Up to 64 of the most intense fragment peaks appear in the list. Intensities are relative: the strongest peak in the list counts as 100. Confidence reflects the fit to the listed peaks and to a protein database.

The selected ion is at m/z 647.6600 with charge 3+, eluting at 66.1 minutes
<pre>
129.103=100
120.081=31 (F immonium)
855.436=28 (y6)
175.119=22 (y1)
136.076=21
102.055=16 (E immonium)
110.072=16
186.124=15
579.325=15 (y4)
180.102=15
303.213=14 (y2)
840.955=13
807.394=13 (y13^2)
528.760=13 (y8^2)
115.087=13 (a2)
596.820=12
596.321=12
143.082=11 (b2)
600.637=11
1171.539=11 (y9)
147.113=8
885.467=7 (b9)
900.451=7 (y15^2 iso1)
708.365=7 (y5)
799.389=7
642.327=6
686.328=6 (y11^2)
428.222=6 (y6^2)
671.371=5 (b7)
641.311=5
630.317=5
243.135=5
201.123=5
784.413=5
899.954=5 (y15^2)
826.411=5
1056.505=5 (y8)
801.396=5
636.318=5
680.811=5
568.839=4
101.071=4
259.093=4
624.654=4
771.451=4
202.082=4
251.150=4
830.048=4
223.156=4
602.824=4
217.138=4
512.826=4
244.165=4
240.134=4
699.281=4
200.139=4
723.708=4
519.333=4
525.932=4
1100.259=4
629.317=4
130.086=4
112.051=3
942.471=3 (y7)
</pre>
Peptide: AAGKELTVDNSFEFEKR (prob. 99%)
Modifications: none | Matched intensity: 39% | Cleavages seen: 12 of 16 | Species: Homo sapiens | Order not shown by the fragments: G3-K4, E5-L6, F14-E15

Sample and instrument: Organism(s): Homo sapiens. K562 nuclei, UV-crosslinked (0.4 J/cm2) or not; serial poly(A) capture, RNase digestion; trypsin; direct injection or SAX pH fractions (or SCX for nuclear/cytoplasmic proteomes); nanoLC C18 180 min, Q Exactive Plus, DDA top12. Sample details: strain: K562; material: nuclear fraction; extract: total protein; method: nanoLC-MS/MS Q Exactive Plus, data-dependent. Proteins were proteolysed with trypsin. The technique used to fragment the peptides was HCD.